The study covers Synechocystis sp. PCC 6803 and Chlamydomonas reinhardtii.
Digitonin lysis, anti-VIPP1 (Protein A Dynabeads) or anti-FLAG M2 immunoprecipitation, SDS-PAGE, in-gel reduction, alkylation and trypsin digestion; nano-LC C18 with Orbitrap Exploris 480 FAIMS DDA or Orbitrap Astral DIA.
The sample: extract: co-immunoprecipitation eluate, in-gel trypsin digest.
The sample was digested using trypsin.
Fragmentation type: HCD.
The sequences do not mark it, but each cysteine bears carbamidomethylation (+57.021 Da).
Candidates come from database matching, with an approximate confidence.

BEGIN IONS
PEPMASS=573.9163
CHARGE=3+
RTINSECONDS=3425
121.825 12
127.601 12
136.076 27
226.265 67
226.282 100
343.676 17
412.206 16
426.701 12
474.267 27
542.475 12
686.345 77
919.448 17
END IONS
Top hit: ENNYNFDHPDALDR
P(correct): 0.60
Other possibilities: none in contention
Observed mass: 1718.727 Da
What each peak is: 136.076 imm. Y | 343.676 y6(2+) | 412.206 y7(2+) | 474.267 y4 | 686.345 y6